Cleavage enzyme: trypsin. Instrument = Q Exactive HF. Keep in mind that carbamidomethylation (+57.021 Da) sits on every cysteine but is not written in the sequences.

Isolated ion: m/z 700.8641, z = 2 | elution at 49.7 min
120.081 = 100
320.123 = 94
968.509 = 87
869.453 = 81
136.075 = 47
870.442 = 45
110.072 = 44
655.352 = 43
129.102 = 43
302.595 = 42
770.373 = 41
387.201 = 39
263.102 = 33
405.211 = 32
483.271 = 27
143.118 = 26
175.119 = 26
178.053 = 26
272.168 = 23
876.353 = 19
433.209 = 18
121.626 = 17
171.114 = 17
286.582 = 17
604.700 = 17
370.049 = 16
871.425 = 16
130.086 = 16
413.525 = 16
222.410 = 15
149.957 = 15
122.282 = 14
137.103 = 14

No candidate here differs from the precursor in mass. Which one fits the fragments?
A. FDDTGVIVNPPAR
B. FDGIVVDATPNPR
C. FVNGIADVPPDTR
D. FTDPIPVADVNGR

B
Matched b and y ions by option: 2 for A, 10 for B, 2 for C and 1 for D.

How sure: very high, 99%
Peak annotations: 175.119 y1 +R; 272.168 y2 +P; 483.271 y4 +PN; 655.352 y6 +AT; 770.373 y7 +D; 869.453 y8 +V; 968.509 y9 +V; 263.102 b2 +FD; 320.123 b3 +G; 433.209 b4 +I; 405.211 a4; 143.118 int GI-28; 171.114 int GI; 120.081 imm(F)